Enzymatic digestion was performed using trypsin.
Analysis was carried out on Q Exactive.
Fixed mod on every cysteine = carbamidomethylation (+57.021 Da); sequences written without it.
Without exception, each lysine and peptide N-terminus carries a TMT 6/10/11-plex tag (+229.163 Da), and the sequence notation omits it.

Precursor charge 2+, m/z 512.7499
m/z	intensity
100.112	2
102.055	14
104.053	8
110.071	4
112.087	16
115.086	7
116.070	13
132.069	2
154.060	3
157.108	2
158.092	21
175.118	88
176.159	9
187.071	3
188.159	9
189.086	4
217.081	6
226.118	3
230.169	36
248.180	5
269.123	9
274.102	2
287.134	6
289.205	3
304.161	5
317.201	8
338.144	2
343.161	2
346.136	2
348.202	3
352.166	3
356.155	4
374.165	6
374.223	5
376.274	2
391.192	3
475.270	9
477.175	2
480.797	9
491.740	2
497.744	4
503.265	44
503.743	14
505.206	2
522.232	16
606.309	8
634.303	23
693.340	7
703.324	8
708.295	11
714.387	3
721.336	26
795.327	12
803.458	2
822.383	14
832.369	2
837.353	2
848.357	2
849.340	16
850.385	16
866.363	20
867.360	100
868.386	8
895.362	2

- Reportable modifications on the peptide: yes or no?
  No modifications to list.

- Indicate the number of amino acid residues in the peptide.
  It has 7 residues.

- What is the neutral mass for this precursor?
  It comes to 1023.485 Da, via (m/z − 1.00728) × 2.

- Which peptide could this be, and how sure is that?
  SGEMSER
Confidence in the match: 99%
Also possible: none in contention

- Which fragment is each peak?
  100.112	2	unknown
102.055	14	immonium E
104.053	8	immonium M
110.071	4	unknown
112.087	16	immonium R-NH3
115.086	7	unknown
116.070	13	unknown
132.069	2	unknown
154.060	3	unknown
157.108	2	y1-H2O
158.092	21	y1-NH3
175.118	88	y1
176.159	9	unknown
187.071	3	int GE
188.159	9	unknown
189.086	4	int SE-CO
217.081	6	int SE
226.118	3	unknown
230.169	36	intact tag
248.180	5	unknown
269.123	9	unknown
274.102	2	unknown
287.134	6	y2-NH3
289.205	3	a1
304.161	5	y2
317.201	8	b1
338.144	2	unknown
343.161	2	unknown
346.136	2	y6-NH3++
348.202	3	unknown
352.166	3	unknown
356.155	4	unknown
374.165	6	y3-NH3
374.223	5	b2
376.274	2	unknown
391.192	3	y3
475.270	9	a3
477.175	2	unknown
480.797	9	unknown
491.740	2	unknown
497.744	4	unknown
503.265	44	b3
503.743	14	prec-H2O++
505.206	2	y4-NH3
522.232	16	y4
606.309	8	a4
634.303	23	b4
693.340	7	a5
703.324	8	b5-H2O
708.295	11	y6
714.387	3	unknown
721.336	26	b5
795.327	12	unknown
803.458	2	unknown
822.383	14	a6
832.369	2	b6-H2O
837.353	2	unknown
848.357	2	unknown
849.340	16	unknown
850.385	16	b6
866.363	20	unknown
867.360	100	unknown
868.386	8	unknown
895.362	2	unknown

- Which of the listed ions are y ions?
  y1, y2, y3, y4 and y6.

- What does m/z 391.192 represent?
  The ion observed at m/z 391.192 is y3. It represents the last 3 residues (SER), charge 1+.

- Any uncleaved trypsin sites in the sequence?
  Zero missed sites.